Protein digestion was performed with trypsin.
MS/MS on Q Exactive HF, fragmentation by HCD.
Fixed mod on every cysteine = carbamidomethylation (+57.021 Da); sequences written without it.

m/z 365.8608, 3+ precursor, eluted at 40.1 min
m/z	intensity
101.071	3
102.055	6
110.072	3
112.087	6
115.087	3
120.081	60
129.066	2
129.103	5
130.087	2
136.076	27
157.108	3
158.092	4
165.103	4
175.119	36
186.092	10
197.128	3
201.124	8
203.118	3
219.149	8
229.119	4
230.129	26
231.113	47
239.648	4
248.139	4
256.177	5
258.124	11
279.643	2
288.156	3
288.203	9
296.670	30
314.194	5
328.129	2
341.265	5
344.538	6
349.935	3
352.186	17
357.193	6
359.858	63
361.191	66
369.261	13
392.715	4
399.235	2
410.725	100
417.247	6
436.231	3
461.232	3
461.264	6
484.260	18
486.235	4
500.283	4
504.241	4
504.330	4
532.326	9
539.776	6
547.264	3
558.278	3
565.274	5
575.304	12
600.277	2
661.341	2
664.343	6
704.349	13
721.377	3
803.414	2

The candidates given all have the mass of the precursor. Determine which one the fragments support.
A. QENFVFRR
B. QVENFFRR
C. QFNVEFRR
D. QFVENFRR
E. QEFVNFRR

The peptide is QFVENFRR (D).

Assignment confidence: very strong, 99%
Fragment assignments: 101.071 a1+; 102.055 E immonium; 112.087 R-NH3 immonium; 120.081 F immonium; 157.108 y1-H2O+; 158.092 y1-NH3+; 175.119 y1+; 201.124 internal-VE-CO; 229.119 internal-VE; 239.648 y3++; 248.139 a2+; 258.124 b2-H2O+; 288.156 y4-NH3++; 296.670 y4++; 314.194 y2-NH3+; 352.186 y5-H2O++; 357.193 b3-H2O+; 359.858 prec-H2O+++; 361.191 y5++; 410.725 y6++; 461.232 b7++; 461.264 y3-NH3+; 484.260 y7++; 486.235 b4-H2O+; 504.241 b4+; 547.264 internal-ENFR; 575.304 y4-NH3+; 600.277 b5-H2O+; 704.349 y5-NH3+; 721.377 y5+; 803.414 y6-NH3+